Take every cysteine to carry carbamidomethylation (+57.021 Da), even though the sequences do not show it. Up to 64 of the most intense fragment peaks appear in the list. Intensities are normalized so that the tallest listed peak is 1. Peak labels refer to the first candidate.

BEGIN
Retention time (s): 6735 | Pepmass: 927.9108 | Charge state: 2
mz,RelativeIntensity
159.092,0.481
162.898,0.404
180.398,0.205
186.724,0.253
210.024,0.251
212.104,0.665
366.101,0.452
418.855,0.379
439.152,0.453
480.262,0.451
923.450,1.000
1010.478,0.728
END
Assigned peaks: {"y3": 480.262, "y7": 923.450, "y8": 1010.478, "PN internal": 212.104, "imm(W)": 159.092}
Putative IDs:
* NGDNMLEASPNMTWFK [60%]
* anything else [40%]

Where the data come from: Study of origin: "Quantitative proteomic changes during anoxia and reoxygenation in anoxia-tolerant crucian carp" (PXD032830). Experimental condition: organism: Carassius carassius. Digestion was done with trypsin. Data were collected on Q Exactive.